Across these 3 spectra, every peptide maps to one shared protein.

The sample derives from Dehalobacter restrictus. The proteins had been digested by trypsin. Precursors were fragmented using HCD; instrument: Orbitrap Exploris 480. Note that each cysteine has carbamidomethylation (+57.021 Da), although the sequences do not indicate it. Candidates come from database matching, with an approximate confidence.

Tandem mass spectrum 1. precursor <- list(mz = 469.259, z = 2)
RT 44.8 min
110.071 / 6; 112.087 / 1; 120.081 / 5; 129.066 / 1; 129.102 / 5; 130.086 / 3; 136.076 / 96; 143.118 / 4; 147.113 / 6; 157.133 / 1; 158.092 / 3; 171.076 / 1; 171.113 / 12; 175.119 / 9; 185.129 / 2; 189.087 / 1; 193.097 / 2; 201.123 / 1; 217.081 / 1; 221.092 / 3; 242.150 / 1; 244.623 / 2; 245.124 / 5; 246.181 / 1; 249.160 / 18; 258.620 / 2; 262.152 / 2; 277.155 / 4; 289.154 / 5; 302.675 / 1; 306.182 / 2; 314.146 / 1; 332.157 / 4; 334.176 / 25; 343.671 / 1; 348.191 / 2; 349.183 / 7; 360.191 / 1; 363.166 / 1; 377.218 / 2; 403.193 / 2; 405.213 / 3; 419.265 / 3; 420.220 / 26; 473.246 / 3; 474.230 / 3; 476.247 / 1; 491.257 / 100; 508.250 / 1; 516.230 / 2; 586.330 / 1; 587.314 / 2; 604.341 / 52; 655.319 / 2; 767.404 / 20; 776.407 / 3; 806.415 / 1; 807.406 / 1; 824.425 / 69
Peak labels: 175.119 y1 +R, 262.152 y2 +S, 349.183 y3 +S, 420.220 y4 +A, 491.257 y5 +A, 604.341 y6 +I, 302.675 y6++, 767.404 y7 +Y, 824.425 y8 +G, 171.113 b2 +IG, 334.176 b3 +Y, 158.092 y1-NH3, 245.124 y2-NH3, 332.157 y3-NH3, 403.193 y4-NH3, 473.246 y5-H2O, 474.230 y5-NH3, 586.330 y6-H2O, 587.314 y6-NH3, 806.415 y8-H2O, 807.406 y8-NH3, 143.118 a2, 306.182 a3, 157.133 int(IA-CO), 185.129 int(IA), 193.097 int(GY-CO), 221.092 int(GY), 249.160 int(YI-CO), 277.155 int(YI), 348.191 int(YIA), 405.213 int(GYIA), 112.087 R-NH3 immonium, 136.076 Y immonium
Best candidate: IGYIAASSR
Confidence: almost certain, 99%
Competing matches: -

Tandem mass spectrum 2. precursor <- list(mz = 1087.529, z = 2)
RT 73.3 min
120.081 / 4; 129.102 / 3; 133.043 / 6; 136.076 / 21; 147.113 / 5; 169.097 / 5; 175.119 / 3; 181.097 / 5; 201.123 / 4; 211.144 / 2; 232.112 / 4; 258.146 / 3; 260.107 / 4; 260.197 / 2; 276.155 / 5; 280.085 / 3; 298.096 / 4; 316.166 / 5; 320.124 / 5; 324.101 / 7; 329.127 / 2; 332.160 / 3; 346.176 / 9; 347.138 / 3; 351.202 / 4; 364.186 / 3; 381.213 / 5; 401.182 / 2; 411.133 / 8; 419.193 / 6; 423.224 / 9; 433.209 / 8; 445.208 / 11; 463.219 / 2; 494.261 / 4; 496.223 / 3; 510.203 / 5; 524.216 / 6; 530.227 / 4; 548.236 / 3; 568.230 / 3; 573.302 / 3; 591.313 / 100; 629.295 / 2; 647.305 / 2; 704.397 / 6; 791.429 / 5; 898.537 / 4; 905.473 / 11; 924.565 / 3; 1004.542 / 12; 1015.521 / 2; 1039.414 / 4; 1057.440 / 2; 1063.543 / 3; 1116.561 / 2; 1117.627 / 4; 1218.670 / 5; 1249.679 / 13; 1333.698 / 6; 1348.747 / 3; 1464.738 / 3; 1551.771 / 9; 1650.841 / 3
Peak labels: 147.113 y1 +K, 276.155 y2 +E, 423.224 y3 +F, 494.261 y4 +A, 591.313 y5 +P, 704.397 y6 +I, 791.429 y7 +S, 905.473 y8 +N, 1004.542 y9 +V, 1117.627 y10 +I, 1218.670 y11 +T, 1333.698 y12 +D, 1464.738 y13 +M, 1551.771 y14 +S, 1650.841 y15 +V, 201.123 b2 +IS, 364.186 b3 +Y, 524.216 b4 +C, 1057.440 b9, 129.102 y1-H2O, 258.146 y2-H2O, 573.302 y5-H2O, 346.176 b3-H2O, 1039.414 b9-H2O, 496.223 a4, 169.097 int(PA), 211.144 int(IP), 232.112 int(CV-CO), 260.107 int(CV), 316.166 int(PAF), 324.101 int(YC), 329.127 int(CVS-H2O), 347.138 int(CVS), 411.133 int(SYC), 445.208 int(PAFE), 510.203 int(SYCV), 120.081 F immonium, 133.043 C(cam) immonium, 136.076 Y immonium
Best candidate: ISYCVSMDTIVNSIPAFEK
Confidence: almost certain, 99%
Competing matches: -

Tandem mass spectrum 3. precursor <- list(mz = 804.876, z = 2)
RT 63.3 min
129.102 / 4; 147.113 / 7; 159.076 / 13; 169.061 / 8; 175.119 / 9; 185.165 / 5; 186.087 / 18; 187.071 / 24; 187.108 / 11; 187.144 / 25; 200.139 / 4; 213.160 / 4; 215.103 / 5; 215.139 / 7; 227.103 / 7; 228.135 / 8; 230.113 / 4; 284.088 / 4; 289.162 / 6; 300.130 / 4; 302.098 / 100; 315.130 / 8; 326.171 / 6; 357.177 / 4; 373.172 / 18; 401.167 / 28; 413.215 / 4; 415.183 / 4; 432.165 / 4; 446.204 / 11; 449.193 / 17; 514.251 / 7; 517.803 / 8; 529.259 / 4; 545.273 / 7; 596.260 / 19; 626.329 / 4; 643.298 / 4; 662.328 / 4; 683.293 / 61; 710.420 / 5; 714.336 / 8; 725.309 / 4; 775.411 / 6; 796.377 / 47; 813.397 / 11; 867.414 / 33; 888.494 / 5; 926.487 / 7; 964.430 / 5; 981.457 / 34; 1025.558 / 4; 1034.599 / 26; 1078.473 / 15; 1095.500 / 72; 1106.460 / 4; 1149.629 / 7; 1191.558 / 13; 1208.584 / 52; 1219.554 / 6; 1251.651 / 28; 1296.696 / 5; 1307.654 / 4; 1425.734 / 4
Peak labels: 175.119 y1 +R, 289.162 y2 +N, 449.193 y3 +C, 596.260 y4 +F, 683.293 y5 +S, 796.377 y6 +L, 867.414 y7 +A, 981.457 y8 +N, 1095.500 y9 +N, 1208.584 y10 +L, 1307.654 y11 +V, 187.071 b2 +DA, 302.098 b3 +D, 401.167 b4 +V, 514.251 b5 +L, 432.165 y3-NH3, 964.430 y8-NH3, 1078.473 y9-NH3, 1191.558 y10-NH3, 169.061 b2-H2O, 284.088 b3-H2O, 725.309 b7-NH3, 159.076 a2, 373.172 a4, 185.165 int(VL-CO), 186.087 int(NA), 187.108 int(DV-CO), 200.139 int(LN-CO), 213.160 int(VL), 215.103 int(DV), 228.135 int(LN), 300.130 int(NNA), 413.215 int(LNNA)
Best candidate: DADVLNNALSFCNR
Confidence: almost certain, 99%
Competing matches: -

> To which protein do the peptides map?
Aminotransferase (GQ588_13680, A0A857DNL7).

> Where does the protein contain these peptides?
IGYIAASSR (253-261), DADVLNNALSFCNR (264-277), ISYCVSMDTIVNSIPAFEK (369-387).

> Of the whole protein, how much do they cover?
A total of 42 of 394 residues (11%).